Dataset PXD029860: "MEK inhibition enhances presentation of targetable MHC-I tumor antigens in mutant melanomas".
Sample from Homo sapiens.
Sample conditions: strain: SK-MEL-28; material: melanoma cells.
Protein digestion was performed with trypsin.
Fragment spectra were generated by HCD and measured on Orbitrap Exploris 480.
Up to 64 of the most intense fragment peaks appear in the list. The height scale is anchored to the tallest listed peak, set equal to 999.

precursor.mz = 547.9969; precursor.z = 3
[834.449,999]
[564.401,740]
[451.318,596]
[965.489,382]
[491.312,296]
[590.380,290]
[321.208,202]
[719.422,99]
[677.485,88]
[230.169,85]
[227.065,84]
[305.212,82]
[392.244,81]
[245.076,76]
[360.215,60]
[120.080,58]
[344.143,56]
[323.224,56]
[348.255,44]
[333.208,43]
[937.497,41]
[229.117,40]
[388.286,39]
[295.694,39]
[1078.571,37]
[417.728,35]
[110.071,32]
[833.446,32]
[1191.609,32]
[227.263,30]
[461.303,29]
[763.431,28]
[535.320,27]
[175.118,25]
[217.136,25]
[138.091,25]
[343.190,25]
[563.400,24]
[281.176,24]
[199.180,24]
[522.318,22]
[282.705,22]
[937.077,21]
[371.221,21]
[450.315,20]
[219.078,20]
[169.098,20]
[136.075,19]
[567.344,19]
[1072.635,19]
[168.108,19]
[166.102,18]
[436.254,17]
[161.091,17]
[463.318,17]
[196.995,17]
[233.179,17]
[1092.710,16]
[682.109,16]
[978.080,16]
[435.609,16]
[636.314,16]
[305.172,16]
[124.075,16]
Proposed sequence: (tmtpro)-SVVEDMILK(tmtpro), probability 99%
Modified residues: a TMTpro tag on the N-terminus and a TMTpro tag on K9
Intensity explained: 74%
Cleavages seen: 8 of 8
Protein match: YEATS domain-containing protein 2 (YEATS2, Q9ULM3)
Organism: Homo sapiens
Termini: one end was not made by the enzyme
Order not shown by the fragments: none
Explained peaks: ED-H2O internal 227.065; VE internal 229.117; ED internal 245.076; y2++ 282.705; tag ion 305.212; VED internal 344.143; b1+ 392.244; y1+ 451.318; a2+ 463.318; b2+ 491.312; y2+ 564.401; b3+ 590.380; y3+ 677.485; b4+ 719.422; b5+ 834.449; a6+ 937.497; b6+ 965.489; b7+ 1078.571